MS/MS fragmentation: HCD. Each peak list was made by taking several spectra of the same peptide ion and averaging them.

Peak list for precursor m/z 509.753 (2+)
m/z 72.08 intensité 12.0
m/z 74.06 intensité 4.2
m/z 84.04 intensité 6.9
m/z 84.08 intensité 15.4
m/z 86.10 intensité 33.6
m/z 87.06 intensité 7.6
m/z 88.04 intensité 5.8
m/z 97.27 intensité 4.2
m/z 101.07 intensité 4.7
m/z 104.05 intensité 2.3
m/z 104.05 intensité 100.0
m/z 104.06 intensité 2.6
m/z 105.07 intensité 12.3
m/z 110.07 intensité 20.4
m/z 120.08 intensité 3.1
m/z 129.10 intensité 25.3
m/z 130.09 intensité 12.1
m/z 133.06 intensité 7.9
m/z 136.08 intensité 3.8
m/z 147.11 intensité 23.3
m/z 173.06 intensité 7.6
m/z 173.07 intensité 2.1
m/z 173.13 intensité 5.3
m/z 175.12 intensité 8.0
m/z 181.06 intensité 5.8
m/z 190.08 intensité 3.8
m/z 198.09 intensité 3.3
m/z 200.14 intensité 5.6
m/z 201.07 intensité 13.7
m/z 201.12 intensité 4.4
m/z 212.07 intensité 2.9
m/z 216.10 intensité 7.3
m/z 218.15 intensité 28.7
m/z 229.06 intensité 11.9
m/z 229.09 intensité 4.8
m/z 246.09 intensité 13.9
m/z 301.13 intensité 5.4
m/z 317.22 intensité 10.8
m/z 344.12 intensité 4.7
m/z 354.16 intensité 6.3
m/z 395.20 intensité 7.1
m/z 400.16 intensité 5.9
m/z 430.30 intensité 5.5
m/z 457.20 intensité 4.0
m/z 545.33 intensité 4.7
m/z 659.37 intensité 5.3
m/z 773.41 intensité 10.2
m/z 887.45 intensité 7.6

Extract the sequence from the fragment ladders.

With m/z 509.753 and charge 2+, the precursor has a neutral mass of 1017.491 Da.

From a start of water plus a proton (19.018), the y ions read from the C-terminal end:
y1 147.11: +128.09 = K
y2 218.15: +71.04 = A
y3 317.22: +99.07 = V
y4 430.30: +113.08 = L/I
y5 545.33: +115.03 = D
y6 659.37: +114.04 = N
y7 773.41: +114.04 = N
y8 887.45: +114.04 = N
Intact peptide (MH+) less the final y ion: 131.05 = M

Match = MNNNDLVAK, mass (calc.) = 1017.491 Da. The ladders do not distinguish L from I.

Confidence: 0.99
Interpreted peaks:
imm M: 104.05
imm L/I: 86.10
y2: 218.15
y1-H2O: 129.10
y1: 147.11
imm K-NH3: 84.08
b2: 246.09
y1-NH3: 130.09
imm V: 72.08
b2-NH3: 229.06
y3: 317.22
y7: 773.41
imm N: 87.06
y8: 887.45
imm D: 88.04
y2-H2O: 200.14
y4: 430.30
y6: 659.37
NN internal: 229.09
NND internal: 344.12
y5: 545.33
y2-NH3: 201.12
NNDL internal: 457.20